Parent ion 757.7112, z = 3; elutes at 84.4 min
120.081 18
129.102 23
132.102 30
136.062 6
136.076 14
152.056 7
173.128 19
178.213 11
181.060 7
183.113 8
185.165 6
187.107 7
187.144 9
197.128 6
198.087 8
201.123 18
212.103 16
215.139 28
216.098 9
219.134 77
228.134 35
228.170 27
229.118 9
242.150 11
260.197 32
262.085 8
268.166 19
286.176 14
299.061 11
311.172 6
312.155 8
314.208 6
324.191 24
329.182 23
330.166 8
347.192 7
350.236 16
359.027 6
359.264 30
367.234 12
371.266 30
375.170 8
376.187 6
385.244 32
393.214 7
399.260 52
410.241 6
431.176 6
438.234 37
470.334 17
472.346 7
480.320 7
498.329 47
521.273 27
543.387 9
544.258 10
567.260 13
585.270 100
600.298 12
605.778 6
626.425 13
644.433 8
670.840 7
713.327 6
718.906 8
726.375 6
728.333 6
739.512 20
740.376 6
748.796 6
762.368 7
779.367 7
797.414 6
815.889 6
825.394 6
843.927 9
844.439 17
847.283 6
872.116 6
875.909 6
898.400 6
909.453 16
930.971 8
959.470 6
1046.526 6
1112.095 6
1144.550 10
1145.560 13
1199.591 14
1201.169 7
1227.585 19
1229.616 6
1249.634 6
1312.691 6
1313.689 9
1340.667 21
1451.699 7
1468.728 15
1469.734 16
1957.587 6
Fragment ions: 132.102 y1+ +L | 219.134 y2+ +S | 347.192 y3+ +Q | 843.927 y15++ | 324.191 b3+ +[-17.0265]-QVL | 438.234 b4+ +N | 585.270 b5+ +M[+15.9949] | 909.453 b8+ +PNL | 201.123 y2-H2O+ | 329.182 y3-H2O+ | 330.166 y3-NH3+ | 521.273 b5-CH4SO+ | 567.260 b5-H2O+ | 1145.560 b11-CH4SO+ | 183.113 a2+ | 410.241 a4+ | 375.170 int(LNM[+15.9949]) | 120.081 Imm-F
Top candidate: [-17.0265]-QVLNM[+15.9949]PNLNADQRNGFIQSL
Match probability: 0.90
Modifications: cyclisation to pyroglutamate on the N-terminus and oxidation on M5; Calculated mass: 2270.1114 Da; Precursor error: +0.2 ppm; Intensity explained: 31%; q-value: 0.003; Organism: Staphylococcus aureus; Stretches of unproven order: Q1-L3, P6-L8, N9-I17

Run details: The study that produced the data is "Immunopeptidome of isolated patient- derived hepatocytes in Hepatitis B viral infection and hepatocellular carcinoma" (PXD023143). The sample was prepared from Homo sapiens. Experimental condition: extract: HLA-I bound peptides (immunoprecipitation). Prep note: protease digestion skipped. Measured on Orbitrap Fusion Lumos (HCD).